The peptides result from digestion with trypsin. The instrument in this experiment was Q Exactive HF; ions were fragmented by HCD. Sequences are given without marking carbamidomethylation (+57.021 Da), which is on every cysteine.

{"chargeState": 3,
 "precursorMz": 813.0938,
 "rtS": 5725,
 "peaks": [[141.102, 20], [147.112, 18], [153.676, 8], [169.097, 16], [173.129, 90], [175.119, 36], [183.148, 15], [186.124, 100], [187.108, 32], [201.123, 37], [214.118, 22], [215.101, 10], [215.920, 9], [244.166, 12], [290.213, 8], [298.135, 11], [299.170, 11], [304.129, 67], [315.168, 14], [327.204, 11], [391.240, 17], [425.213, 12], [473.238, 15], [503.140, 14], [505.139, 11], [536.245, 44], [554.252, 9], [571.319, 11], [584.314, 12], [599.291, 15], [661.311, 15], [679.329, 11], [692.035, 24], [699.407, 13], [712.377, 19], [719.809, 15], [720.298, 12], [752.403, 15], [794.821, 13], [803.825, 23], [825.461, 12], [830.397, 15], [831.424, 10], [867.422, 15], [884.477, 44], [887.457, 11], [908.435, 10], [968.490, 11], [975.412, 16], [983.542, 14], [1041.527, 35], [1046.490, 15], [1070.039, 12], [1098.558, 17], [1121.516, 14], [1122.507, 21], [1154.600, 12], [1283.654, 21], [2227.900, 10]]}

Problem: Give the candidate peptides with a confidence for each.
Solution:
1. RQALDQLSEIGQDVGQLLDNPK - 0.99

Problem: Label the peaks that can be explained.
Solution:
| m/z | ion |
|---|---|
| 147.112 | y1 |
| 244.166 | y2 |
| 299.170 | int IGQ |
| 473.238 | y4 |
| 584.314 | b5 |
| 699.407 | y6 |
| 712.377 | b6 |
| 825.461 | b7 |
| 884.477 | y8 |
| 983.542 | y9 |
| 1041.527 | b9 |
| 1098.558 | y10 |
| 1154.600 | b10 |
| 1283.654 | y12 |

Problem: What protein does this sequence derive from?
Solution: Utrophin (UTRN, A0AAA9TJR2), residues 589 to 610.

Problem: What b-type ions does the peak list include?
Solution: b5, b6, b7, b9 and b10.

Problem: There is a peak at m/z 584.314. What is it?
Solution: The peak at m/z 584.314 comes from b5, that is, the first 5 residues (RQALD), charge 1+.

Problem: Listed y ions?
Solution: y1, y2, y4, y6, y8, y9, y10 and y12.